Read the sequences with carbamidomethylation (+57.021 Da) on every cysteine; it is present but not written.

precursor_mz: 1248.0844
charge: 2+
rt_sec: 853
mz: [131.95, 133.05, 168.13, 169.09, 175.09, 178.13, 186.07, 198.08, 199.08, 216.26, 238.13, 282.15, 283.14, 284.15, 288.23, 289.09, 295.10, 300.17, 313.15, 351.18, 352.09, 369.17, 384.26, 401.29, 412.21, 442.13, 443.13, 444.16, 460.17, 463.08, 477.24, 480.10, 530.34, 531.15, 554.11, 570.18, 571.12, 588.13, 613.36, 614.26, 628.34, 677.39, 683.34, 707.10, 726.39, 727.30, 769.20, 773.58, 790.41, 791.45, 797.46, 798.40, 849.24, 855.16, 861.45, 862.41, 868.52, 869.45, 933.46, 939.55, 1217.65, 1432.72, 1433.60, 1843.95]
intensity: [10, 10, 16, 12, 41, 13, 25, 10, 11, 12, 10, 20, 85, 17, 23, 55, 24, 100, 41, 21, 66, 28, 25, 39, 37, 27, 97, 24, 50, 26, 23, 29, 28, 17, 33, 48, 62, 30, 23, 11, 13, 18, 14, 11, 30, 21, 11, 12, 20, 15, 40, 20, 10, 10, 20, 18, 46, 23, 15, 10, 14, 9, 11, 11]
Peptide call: QGNCQPTNVSEYNAAALM(ox)ELLR
Estimated confidence: very strong
Other possibilities: none
Monoisotopic mass: 2494.1581 Da
Error: -1.5 ppm
Bond coverage: 11 of 21
Neutral mass: 2494.154 Da
Fragment matches:
b2-H2O 168.13
y1 175.09
b2 186.07
b3-H2O 282.15
b3-NH3 283.14
y2 288.23
b3 300.17
y3-NH3 384.26
y3 401.29
b4-H2O 442.13
b4-NH3 443.13
b4-NH3 13C 444.16
b4 460.17
y4 530.34
b5-H2O 570.18
b5-NH3 571.12
b5 588.13
y5 677.39
b7-NH3 769.20
y6 790.41
y7 861.45

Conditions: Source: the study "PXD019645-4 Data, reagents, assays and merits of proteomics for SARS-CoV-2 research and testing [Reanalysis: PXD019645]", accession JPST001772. Digestion was done with trypsin. Instrument: Orbitrap Fusion Lumos. MS2 resolution: low (0.5 m/z tolerance).